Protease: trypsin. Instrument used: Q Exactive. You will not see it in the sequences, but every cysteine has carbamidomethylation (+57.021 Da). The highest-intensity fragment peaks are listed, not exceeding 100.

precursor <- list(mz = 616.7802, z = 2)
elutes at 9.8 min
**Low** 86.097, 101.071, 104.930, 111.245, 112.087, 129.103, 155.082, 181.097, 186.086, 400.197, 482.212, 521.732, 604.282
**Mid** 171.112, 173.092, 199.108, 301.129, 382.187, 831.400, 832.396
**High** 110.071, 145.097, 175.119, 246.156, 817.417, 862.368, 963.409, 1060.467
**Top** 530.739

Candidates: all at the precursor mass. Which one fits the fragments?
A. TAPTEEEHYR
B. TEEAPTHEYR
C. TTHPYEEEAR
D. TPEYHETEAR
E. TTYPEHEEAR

Answer: A

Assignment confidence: 99%
Interpreted peaks: immonium H at 110.07 | immonium R-NH3 at 112.09 | a2 at 145.10 | b2-H2O at 155.08 | internal PT-CO at 171.11 | b2 at 173.09 | y1 at 175.12 | internal PT-H2O at 181.10 | internal PT at 199.11 | internal HY at 301.13 | y7++ at 482.21 | y8-H2O++ at 521.73 | y8++ at 530.74 | y4 at 604.28 | y6 at 862.37 | y7 at 963.41 | y8 at 1060.47